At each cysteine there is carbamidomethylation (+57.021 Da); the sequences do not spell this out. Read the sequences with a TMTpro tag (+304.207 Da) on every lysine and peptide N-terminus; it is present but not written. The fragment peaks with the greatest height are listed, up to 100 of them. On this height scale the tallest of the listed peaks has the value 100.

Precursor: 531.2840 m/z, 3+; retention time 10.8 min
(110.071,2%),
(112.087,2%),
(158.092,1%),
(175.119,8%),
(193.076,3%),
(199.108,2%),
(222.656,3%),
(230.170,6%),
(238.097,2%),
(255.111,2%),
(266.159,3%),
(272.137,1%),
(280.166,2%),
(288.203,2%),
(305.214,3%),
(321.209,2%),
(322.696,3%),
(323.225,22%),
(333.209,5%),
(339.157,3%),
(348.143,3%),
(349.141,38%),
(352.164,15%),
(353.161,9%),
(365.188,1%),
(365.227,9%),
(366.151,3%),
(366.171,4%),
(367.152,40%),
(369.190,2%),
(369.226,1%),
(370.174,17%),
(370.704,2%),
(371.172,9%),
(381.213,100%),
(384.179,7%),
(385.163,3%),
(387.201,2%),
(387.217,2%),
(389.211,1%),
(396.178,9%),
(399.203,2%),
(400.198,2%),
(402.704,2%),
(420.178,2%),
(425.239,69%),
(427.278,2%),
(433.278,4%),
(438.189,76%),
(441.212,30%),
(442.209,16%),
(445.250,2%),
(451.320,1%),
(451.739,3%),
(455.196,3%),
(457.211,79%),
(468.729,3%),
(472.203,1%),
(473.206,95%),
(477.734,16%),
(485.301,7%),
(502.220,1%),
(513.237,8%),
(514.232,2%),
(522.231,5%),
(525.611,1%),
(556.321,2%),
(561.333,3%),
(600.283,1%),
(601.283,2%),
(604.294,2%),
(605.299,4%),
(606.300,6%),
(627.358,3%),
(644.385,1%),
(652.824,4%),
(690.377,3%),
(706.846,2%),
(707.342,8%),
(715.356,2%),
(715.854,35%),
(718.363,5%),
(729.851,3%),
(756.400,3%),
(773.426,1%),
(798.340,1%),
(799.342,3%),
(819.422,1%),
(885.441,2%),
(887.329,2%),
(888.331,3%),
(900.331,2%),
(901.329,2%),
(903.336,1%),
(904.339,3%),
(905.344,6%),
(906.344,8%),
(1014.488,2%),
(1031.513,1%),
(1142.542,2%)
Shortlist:
  QQEEEAERLR - very likely
PTMs: only the fixed ones
Calculated monoisotopic mass: 1590.8286 Da
Share of listed intensity explained: 7%
Backbone bonds with an ion: 8 of 9
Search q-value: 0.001
What each peak is:
| m/z | ion |
|---|---|
| 112.09 | imm R-NH3 |
| 158.09 | y1-NH3 |
| 175.12 | y1 |
| 222.66 | y3(2+) |
| 288.20 | y2 |
| 305.21 | intact tag |
| 322.70 | y5(2+) |
| 387.22 | y6(2+) |
| 427.28 | y3-NH3 |
| 433.28 | b1 |
| 451.74 | y7(2+) |
| 525.61 | prec-NH3(3+) |
| 556.32 | y4-NH3 |
| 561.33 | b2 |
| 627.36 | y5-NH3 |
| 644.39 | y5 |
| 652.82 | b8(2+) |
| 690.38 | b3 |
| 756.40 | y6-NH3 |
| 773.43 | y6 |
| 819.42 | b4 |
| 885.44 | y7-NH3 |
| 1014.49 | y8-NH3 |
| 1031.51 | y8 |
| 1142.54 | y9-NH3 |

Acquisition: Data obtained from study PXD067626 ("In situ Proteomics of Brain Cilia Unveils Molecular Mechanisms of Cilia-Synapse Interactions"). Sample origin: Mus musculus. Experimental condition: extract: streptavidin-enriched biotinylated proteins; fraction: fraction 1. The proteins underwent trypsin digestion. Precursors were fragmented using HCD.